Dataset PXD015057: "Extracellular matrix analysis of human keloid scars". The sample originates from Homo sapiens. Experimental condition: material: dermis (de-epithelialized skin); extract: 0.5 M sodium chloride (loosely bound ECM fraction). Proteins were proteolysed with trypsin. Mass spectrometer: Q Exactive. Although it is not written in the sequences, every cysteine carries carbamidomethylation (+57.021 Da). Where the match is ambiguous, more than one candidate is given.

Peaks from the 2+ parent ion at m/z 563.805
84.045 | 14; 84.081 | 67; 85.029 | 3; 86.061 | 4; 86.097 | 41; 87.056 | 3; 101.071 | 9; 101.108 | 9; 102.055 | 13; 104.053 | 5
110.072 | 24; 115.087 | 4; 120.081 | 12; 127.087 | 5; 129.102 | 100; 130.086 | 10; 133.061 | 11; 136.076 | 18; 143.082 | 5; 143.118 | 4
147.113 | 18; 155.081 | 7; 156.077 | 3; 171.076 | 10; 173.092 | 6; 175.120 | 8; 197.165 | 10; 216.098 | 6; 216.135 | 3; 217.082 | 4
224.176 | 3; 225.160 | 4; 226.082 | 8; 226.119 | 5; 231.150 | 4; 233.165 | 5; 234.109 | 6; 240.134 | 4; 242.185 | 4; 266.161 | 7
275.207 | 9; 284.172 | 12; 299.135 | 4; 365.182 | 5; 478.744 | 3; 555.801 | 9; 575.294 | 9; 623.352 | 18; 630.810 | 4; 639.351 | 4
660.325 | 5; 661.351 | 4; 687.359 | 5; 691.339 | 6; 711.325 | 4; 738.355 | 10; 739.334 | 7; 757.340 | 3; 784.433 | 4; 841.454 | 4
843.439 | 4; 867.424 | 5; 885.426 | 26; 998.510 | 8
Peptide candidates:
#1 KIFYGSFHK	high
Elemental formula: C56H79N13O12; Explained intensity: 58%; Cleavages seen: 6 of 8; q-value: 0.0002; Protein match: Collagen alpha-1(XIV) chain (COL14A1, Q05707); Location: 1351-1359; Protein's organism: Homo sapiens; Observed mass: 1125.595 Da
Annotated peaks: [(129.102, "y1-H2O"), (84.081, "immonium K-NH3"), (86.097, "immonium L/I"), (885.426, "y7"), (110.072, "immonium H"), (136.076, "immonium Y"), (147.113, "y1"), (284.172, "y2"), (120.081, "immonium F"), (738.355, "y6"), (130.086, "y1-NH3"), (101.108, "a1"), (575.294, "y5"), (998.510, "y8"), (266.161, "y2-H2O"), (242.185, "b2"), (225.160, "b2-NH3"), (843.439, "b7"), (224.176, "b2-H2O")]